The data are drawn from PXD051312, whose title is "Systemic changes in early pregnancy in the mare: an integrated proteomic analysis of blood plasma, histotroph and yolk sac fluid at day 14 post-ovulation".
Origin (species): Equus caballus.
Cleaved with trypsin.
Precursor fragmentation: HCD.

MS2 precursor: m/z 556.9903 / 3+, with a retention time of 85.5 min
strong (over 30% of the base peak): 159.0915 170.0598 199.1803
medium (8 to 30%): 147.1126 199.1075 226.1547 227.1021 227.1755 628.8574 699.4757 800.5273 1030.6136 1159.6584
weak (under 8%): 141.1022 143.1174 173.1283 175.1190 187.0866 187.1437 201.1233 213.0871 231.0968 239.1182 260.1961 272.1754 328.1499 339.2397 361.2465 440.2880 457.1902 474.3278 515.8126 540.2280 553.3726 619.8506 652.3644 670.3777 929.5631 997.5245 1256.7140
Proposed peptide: LLWPETETPKITLK, probability 99%
PTMs: none
Molecular formula: C79H129N17O22
Share of listed intensity explained: 81%
Bonds covered: 11 of 13
Fragment assignments: 147.1126 is y1, 159.0915 is Imm-W, 199.1075 is internal-TP, 199.1803 is a2, 213.0871 is internal-ET-18, 226.1547 is internal-PK, 227.1021 is internal-PE, 227.1755 is b2, 231.0968 is internal-ET, 260.1961 is y2, 328.1499 is internal-PET, 339.2397 is internal-PKI, 361.2465 is y3, 440.2880 is internal-TPKI, 457.1902 is internal-PETE, 474.3278 is y4, 515.8126 is y9^2, 553.3726 is internal-PKITL, 619.8506 is y11-18^2, 628.8574 is y11^2, 699.4757 is y6, 800.5273 is y7, 929.5631 is y8, 1030.6136 is y9, 1159.6584 is y10, 1256.7140 is y11